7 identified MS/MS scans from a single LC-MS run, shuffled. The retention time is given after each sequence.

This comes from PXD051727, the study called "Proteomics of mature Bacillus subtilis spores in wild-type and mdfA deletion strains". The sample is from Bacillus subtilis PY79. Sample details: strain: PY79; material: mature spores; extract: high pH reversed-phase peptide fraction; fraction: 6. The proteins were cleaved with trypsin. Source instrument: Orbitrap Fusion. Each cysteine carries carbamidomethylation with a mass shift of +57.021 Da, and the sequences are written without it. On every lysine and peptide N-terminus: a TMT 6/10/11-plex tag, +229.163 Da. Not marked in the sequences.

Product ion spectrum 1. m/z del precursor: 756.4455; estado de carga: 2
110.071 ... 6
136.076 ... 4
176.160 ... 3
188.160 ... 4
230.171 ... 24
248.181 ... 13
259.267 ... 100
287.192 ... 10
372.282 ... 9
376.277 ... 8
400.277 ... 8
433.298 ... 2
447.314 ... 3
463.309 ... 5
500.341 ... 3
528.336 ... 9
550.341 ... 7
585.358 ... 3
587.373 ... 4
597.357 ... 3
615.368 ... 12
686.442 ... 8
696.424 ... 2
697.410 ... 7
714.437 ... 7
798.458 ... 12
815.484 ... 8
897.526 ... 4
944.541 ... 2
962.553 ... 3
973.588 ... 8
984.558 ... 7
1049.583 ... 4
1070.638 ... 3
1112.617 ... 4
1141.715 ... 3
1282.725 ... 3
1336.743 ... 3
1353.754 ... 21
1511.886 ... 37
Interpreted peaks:
  1511.886 p
  230.171 cleaved tag
  615.368 b4
  798.458 y5
  287.192 b1
  528.336 b3
  372.282 a2
  400.277 b2
  686.442 a5
  376.277 y1
  815.484 b6
  714.437 b5
  550.341 y3
  697.410 y4
  984.558 y7
  463.309 y2
  897.526 y6
  1112.617 y8
  587.373 a4
  1049.583 b8
  962.553 b7
  597.357 b4-H2O
  500.341 a3
  944.541 b7-H2O
  696.424 b5-H2O
Sequence: GIQSVTFSSK
Probability: 99%
Recorded at 53.4 min

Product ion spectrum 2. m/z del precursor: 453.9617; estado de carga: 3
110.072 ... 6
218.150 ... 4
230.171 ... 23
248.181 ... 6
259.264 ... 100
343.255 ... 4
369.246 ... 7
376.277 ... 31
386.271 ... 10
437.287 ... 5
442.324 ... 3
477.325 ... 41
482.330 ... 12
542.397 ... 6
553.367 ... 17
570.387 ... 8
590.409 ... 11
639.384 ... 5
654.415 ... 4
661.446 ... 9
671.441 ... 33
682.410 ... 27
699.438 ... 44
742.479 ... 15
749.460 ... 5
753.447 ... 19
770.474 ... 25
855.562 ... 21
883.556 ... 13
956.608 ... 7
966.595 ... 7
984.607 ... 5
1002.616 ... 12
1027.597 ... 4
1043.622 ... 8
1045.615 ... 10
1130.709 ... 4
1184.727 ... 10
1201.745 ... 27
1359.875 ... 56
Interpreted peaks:
  1359.875 p
  699.438 b4
  477.325 y2
  671.441 a4
  376.277 y1
  682.410 b4-NH3
  770.474 b5
  230.171 cleaved tag
  855.562 a6
  753.447 b5-NH3
  553.367 b3-NH3
  742.479 a5
  883.556 b6
  482.330 b2-NH3
  590.409 y3
  386.271 b1
  661.446 y4
  956.608 y7-H2O
  966.595 b7-H2O
  542.397 a3
  984.607 b7
Sequence: RLAEALTK
Probability: 99%
Recorded at 42.8 min

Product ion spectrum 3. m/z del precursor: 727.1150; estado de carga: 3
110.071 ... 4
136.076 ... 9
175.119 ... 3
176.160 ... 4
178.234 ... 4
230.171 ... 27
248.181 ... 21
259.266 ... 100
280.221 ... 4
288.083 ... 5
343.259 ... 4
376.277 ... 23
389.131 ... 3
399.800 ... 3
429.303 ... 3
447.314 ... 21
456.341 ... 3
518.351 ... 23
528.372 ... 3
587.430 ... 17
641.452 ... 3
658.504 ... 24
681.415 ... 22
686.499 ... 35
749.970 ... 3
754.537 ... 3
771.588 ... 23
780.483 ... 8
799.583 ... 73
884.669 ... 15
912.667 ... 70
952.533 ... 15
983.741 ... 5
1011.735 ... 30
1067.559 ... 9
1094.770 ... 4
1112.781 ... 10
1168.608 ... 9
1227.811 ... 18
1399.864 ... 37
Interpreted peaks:
  799.583 b3
  912.667 b4
  1399.864 b9
  686.499 b2
  1011.735 b5
  230.171 cleaved tag
  658.504 a2
  771.588 a3
  376.277 y1
  518.351 y3
  681.415 y4
  447.314 y2
  1227.811 b7
  587.430 b1
  952.533 y7
  884.669 a4
  1112.781 b6
  1168.608 y9
  1067.559 y8
  136.076 immonium Y
  780.483 y5
  983.741 a5
  288.083 int(DGD)
  1094.770 b6-H2O
  389.131 int(TDGD)
  429.303 y2-H2O
  749.970 b10^2
Sequence: KVILVTDGDVYAAK
Probability: 99%
Recorded at 63.7 min

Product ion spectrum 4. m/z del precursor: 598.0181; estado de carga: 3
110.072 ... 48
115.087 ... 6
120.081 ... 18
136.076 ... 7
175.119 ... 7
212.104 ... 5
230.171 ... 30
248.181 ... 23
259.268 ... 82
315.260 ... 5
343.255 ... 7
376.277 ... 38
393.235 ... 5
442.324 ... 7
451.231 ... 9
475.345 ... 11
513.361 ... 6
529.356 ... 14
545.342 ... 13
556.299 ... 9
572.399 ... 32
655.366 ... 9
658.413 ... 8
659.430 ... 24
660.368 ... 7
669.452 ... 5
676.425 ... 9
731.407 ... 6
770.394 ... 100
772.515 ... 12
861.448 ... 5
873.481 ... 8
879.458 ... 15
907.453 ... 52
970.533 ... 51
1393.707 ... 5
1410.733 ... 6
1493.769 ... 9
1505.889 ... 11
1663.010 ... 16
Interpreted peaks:
  770.394 b4
  907.453 b5
  110.072 immonium H
  376.277 y1
  572.399 y3
  230.171 cleaved tag
  659.430 y4
  879.458 a5
  772.515 y5
  475.345 y2
  556.299 b2
  655.366 b3
  136.076 immonium Y
  393.235 b1
Sequence: YYVDHLLSPVK
Probability: 99%
Recorded at 69.4 min

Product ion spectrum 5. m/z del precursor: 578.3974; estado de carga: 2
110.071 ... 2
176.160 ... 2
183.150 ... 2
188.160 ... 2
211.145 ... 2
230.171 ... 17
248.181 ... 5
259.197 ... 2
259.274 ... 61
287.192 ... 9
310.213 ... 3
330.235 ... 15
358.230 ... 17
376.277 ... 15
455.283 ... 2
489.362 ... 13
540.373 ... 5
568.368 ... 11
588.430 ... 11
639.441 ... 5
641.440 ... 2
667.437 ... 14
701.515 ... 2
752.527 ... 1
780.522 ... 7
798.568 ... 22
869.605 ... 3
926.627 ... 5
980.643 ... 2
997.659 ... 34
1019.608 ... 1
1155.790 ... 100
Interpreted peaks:
  1155.790 p
  798.568 y5
  358.230 b2
  230.171 cleaved tag
  376.277 y1
  330.235 a2
  667.437 b5
  489.362 y2
  568.368 b4
  588.430 y3
  287.192 b1
  780.522 b6
  639.441 a5
  540.373 a4
  310.213 int(PIV)
  869.605 y6
  455.283 b3
  701.515 y4
  259.197 a1
  752.527 a6
Sequence: GAPIVIK
Probability: 99%
Recorded at 52.0 min

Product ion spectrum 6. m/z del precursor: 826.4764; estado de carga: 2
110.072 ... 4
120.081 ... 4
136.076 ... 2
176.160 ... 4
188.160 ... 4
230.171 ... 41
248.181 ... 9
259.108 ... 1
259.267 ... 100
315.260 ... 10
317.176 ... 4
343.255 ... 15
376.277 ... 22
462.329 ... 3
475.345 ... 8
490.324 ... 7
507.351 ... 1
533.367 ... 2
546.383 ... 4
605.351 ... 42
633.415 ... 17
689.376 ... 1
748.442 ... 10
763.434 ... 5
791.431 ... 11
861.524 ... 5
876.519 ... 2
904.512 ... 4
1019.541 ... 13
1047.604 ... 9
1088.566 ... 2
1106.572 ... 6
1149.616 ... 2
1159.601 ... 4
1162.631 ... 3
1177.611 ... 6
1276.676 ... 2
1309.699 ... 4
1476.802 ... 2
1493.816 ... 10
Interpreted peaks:
  605.351 b3
  230.171 cleaved tag
  376.277 y1
  633.415 y4
  343.255 b1
  1019.541 b6
  791.431 b4
  315.260 a1
  748.442 y5
  1047.604 y7
  475.345 y2
  490.324 b2
  1106.572 b7
  1177.611 b8
  763.434 a4
  861.524 y6
  120.081 immonium F
  904.512 b5
  1159.601 b8-H2O
  546.383 y3
  1309.699 y9
  1162.631 y8
  462.329 a2
  1088.566 b7-H2O
  876.519 a5
  1276.676 b9
  1149.616 a8
Sequence: LFDWIDSAVK
Probability: 99%
Recorded at 105.0 min

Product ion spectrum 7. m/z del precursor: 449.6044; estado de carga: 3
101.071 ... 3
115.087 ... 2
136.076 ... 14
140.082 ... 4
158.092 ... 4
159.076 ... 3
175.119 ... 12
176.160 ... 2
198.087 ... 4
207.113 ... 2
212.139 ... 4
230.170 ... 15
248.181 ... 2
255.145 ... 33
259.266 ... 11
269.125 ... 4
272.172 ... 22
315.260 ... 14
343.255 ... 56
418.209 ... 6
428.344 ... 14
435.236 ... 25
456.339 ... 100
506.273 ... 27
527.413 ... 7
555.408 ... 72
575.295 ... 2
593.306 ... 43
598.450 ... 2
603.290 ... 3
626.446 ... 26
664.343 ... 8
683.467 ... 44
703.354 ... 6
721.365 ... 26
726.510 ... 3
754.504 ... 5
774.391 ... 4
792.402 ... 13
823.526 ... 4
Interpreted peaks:
  456.339 b2
  555.408 b3
  343.255 b1
  683.467 b5
  593.306 y5
  255.145 y2-NH3
  506.273 y4
  626.446 b4
  721.365 y7
  435.236 y3
  272.172 y2
  230.170 cleaved tag
  315.260 a1
  428.344 a2
  136.076 immonium Y
  792.402 y8
  175.119 y1
  664.343 y6
  527.413 a3
  418.209 y3-NH3
  703.354 y7-H2O
  754.504 b6
  774.391 y8-H2O
  823.526 b7-H2O
  158.092 y1-NH3
  159.076 int(AS)
  726.510 a6
  575.295 y5-H2O
  598.450 a4
Sequence: LIVAGASAYPR
Probability: 99%
Recorded at 55.4 min